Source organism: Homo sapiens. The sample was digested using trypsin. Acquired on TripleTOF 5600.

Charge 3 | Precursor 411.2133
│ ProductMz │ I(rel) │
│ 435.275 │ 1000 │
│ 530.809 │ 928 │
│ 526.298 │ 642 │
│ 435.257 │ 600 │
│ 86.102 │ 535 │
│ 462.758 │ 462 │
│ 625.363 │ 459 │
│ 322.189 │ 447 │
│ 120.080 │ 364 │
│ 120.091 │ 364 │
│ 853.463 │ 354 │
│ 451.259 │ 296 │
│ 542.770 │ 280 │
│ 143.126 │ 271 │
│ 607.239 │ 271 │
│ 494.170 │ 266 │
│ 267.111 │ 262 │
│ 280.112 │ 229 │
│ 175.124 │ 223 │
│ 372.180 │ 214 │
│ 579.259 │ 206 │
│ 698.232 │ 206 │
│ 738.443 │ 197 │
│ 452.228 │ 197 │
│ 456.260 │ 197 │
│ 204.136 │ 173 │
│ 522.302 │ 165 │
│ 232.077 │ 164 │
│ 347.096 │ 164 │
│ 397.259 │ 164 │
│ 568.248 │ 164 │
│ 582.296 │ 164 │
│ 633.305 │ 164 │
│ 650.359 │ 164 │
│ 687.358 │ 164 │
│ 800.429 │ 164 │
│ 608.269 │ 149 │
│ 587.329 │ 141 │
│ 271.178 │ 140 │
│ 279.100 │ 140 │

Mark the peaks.
y4: 526.298
y8^2: 462.758
y5: 625.363
Imm-F: 120.080
y7: 853.463
y9^2: 542.770
b5: 607.239
b4: 494.170
a2: 280.112
a5: 579.259
y6: 738.443
y3: 397.259

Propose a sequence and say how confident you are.
FC[+57.0215]ADLVEHLK
Conf.: 0.90
Competing matches: none found

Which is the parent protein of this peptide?
Phosphoribosyltransferase domain-containing protein 1 (PRTFDC1, Q9NRG1), residues 81 to 90.

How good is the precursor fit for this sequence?
The theoretical value, m/z 411.2095, yields a relative error of +9.2 ppm.

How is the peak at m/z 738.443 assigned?
mz=738.443; ion=y6; description=the last 6 residues (LVEHLK), charge 1+